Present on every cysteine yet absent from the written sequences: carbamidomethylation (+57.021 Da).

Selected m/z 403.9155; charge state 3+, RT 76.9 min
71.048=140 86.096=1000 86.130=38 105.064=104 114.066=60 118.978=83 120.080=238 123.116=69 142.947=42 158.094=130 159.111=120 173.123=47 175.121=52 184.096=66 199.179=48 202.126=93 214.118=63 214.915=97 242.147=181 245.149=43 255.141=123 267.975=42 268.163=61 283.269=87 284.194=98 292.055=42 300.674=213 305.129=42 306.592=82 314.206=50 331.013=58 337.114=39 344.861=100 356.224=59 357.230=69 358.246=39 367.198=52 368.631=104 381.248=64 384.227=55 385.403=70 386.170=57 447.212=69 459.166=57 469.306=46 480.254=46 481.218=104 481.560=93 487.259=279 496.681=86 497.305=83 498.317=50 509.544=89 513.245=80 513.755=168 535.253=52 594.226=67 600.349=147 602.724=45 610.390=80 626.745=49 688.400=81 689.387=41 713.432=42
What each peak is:
175.121,y1+
487.259,y4+
600.349,y5+
300.674,y5++
713.432,y6+
284.194,b3+
497.305,b6+
610.390,b7+
158.094,y1-NH3+
255.141,y2-NH3+
384.227,y7-NH3++
214.118,internal AAA
242.147,internal GLA
314.206,internal LLS
86.096,L/I immonium
Ranking:
* LGLAAALLSQPR [90%]
PTMs: none; Calculated mass: 1208.7241 Da; Precursor error: +0.5 ppm; Share of listed intensity explained: 42%; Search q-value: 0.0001; From protein: ABC transporter ATP-binding protein (nosF-1, I3R9L3); Stretches of unproven order: L1-L3, S9-P11

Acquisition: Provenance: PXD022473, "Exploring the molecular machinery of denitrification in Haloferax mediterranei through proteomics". Material from Haloferax mediterranei ATCC 33500 was analysed. Sample conditions: strain: R-4 (ATCC 33500); material: membrane fraction (detergent micelles); genotype: wild type; treatment: anaerobic with 50 mM nitrate (denitrifying); time: 6 days anaerobic incubation; medium: 20% salt water with 0.5% yeast extract; extract: Triton X-100 solubilised membrane proteins; method: reversed-phase peptide LC, positive ESI QTOF, Auto MS/MS. The digesting enzyme was trypsin. Fragmented using CID.